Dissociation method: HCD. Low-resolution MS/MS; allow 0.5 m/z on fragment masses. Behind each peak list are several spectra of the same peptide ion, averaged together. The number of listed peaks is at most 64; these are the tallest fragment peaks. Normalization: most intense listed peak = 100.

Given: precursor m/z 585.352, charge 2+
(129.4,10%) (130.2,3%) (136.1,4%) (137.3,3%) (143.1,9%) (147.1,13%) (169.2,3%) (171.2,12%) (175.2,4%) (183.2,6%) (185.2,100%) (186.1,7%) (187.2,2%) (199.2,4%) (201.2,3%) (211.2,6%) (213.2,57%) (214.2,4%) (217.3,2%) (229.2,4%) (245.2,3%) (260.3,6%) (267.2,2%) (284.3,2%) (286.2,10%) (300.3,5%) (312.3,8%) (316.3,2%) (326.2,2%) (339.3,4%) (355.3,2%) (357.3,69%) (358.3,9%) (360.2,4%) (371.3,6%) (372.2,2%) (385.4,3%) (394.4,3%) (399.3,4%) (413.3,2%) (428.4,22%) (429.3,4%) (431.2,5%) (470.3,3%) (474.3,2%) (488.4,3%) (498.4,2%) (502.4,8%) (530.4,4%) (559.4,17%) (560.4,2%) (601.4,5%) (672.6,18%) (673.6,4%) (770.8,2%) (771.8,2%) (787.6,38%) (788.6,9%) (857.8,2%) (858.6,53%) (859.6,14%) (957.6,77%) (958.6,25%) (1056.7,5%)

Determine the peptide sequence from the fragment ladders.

Precursor m/z 585.352, charge 2+, neutral mass 1168.689 Da.

y ladder from the C-terminus, baseline water + proton = 19.018:
y1 147.1: +128.1 = K/Q
y2 260.3: +113.2 = L/I
y3 357.3: +97.0 = P
y4 428.4: +71.1 = A
y5 559.4: +131.0 = M
y6 672.6: +113.2 = L/I
y7 787.6: +115.0 = D
y8 858.6: +71.0 = A
y9 957.6: +99.0 = V
y10 1056.7: +99.1 = V
Step from the final y ion to the whole peptide (MH+): 113.0 = L/I

b ions in order from the N-terminus, measured from a proton (1.007):
b2 213.2: +212.2 = possibly D + P, or L/I + V
b3 312.3: +99.1 = V
b ion 498.4: +186.1 = possibly W, or A + D, or E + G, or S + V

This spectrum was matched to LVVADIMAPLK, which has a computed mass of 1168.689 Da. Note that the steps do not separate L from I or K from Q.

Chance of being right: 99%
Assignments: 185.2 is a2, 957.6 is y9, 357.3 is y3, 213.2 is b2, 858.6 is y8, 787.6 is y7, 958.6 is y9 13C, 428.4 is y4, 672.6 is y6, 559.4 is y5, 859.6 is y8 13C, 147.1 is y1, 129.4 is y1-18, 788.6 is y7 13C, 358.3 is y3 13C, 312.3 is b3, 260.3 is y2, 1056.7 is y10, 673.6 is y6 13C, 429.3 is y4 13C, 339.3 is y3-18, 394.4 is y7^2, 284.3 is a3, 560.4 is y5 13C, 498.4 is b5